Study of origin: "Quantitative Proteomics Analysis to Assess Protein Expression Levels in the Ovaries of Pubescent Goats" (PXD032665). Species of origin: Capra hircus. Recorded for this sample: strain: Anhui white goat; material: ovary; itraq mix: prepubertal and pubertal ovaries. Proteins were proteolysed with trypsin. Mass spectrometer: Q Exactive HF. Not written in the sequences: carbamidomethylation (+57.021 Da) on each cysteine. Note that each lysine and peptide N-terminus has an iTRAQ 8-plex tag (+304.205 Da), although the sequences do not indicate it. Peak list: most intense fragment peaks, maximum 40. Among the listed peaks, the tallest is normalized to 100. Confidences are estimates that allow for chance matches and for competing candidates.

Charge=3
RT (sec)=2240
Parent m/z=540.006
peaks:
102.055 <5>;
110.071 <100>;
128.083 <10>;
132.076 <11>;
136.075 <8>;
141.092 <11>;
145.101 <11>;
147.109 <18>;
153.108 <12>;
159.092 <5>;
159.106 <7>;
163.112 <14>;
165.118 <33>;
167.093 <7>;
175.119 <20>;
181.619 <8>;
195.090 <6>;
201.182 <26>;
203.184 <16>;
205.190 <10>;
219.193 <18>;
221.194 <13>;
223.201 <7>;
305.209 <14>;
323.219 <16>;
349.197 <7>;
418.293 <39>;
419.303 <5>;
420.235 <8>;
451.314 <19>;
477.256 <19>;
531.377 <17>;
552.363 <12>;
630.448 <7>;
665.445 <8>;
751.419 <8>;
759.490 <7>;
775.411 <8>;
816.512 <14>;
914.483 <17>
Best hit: LIVEGHLTK - 0.99
Chemical formula: C60[13C]14H128N18[15N]2O19; Calculated mass: 1617.0075 Da; Share of listed intensity explained: 40%; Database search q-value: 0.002; Neutral mass: 1616.996 Da; Order not fixed by the main ion series: none
Ions assigned:
- 102.055: Imm-E
- 110.071: Imm-H
- 305.209: cleaved tag
- 418.293: b1
- 451.314: y1
- 531.377: b2
- 552.363: y2
- 630.448: b3
- 665.445: y3
- 759.490: b4
- 816.512: b5